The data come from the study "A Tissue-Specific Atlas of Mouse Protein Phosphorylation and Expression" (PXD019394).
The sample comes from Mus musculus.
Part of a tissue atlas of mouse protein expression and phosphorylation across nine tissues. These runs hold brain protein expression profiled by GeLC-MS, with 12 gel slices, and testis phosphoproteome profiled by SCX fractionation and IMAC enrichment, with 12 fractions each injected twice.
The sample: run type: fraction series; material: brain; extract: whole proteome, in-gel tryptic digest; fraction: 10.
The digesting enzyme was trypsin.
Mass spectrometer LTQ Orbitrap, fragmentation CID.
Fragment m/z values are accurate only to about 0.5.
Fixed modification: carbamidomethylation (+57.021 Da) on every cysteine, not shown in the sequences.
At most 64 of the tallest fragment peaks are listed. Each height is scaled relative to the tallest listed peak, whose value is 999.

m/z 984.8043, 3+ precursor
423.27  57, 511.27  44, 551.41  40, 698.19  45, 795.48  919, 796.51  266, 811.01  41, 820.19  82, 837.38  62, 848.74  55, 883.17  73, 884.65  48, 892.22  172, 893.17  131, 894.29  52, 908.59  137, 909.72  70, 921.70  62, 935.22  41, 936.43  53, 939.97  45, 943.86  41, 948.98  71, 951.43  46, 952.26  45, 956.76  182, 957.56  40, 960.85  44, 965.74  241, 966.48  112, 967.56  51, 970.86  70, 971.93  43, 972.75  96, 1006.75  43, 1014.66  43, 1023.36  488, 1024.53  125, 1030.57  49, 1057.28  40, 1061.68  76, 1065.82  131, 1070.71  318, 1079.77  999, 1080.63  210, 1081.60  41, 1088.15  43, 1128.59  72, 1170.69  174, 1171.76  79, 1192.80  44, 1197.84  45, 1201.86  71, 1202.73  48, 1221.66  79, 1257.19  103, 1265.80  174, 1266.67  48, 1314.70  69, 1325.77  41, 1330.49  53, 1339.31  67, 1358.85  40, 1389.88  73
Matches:
1. FHLLPGTAVEEAEEDGSFDLPFQFTR | 0.99
Chemical formula: C135H194N32O43
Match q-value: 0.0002
Order not fixed by the main ion series: F1-L4, P5-E10, E11-D15, G16-S17, P21-F22
Identified fragments:
423.27  57 (y3), 511.27  44 (b4), 551.41  40 (y4), 698.19  45 (none), 795.48  919 (y6), 796.51  266 (y6 iso1), 811.01  41 (none), 820.19  82 (b15++), 837.38  62 (none), 848.74  55 (none), 883.17  73 (none), 884.65  48 (none), 892.22  172 (b17++), 893.17  131 (none), 894.29  52 (none), 908.59  137 (y7), 909.72  70 (y7 iso1), 921.70  62 (none), 935.22  41 (none), 936.43  53 (none), 939.97  45 (none), 943.86  41 (none), 948.98  71 (none), 951.43  46 (none), 952.26  45 (none), 956.76  182 (b18-H2O++), 957.56  40 (none), 960.85  44 (none), 965.74  241 (b18++), 966.48  112 (none), 967.56  51 (none), 970.86  70 (none), 971.93  43 (none), 972.75  96 (none), 1006.75  43 (none), 1014.66  43 (none), 1023.36  488 (b19++ or y8), 1024.53  125 (none), 1030.57  49 (none), 1057.28  40 (none), 1061.68  76 (none), 1065.82  131 (b10), 1070.71  318 (b20-H2O++), 1079.77  999 (b20++), 1080.63  210 (none), 1081.60  41 (none), 1088.15  43 (none), 1128.59  72 (none), 1170.69  174 (y9), 1171.76  79 (y9 iso1), 1192.80  44 (none), 1197.84  45 (none), 1201.86  71 (b22++), 1202.73  48 (none), 1221.66  79 (y22++), 1257.19  103 (none), 1265.80  174 (b12 or b23++), 1266.67  48 (none), 1314.70  69 (y11), 1325.77  41 (none), 1330.49  53 (none), 1339.31  67 (b24++), 1358.85  40 (none), 1389.88  73 (b25++)